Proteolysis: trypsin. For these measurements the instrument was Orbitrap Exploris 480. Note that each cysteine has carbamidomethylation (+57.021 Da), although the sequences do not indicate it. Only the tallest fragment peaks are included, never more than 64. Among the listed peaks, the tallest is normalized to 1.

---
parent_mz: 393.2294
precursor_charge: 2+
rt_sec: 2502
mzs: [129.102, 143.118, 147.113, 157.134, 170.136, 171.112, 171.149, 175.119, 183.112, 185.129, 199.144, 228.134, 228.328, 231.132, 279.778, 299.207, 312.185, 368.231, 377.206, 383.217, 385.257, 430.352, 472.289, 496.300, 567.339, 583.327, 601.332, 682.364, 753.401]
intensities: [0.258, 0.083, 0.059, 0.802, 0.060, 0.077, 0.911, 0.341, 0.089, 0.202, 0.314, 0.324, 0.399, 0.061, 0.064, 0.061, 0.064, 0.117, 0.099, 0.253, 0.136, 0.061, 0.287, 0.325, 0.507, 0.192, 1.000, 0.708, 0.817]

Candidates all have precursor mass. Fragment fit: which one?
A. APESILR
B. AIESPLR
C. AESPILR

B, peptide AIESPLR.

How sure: 95%
Assignments: 157.13 a2; 175.12 y1; 185.13 b2; 228.13 y4-NH3^2+; 368.23 y3-NH3; 385.26 y3; 472.29 y4; 583.33 y5-H2O; 601.33 y5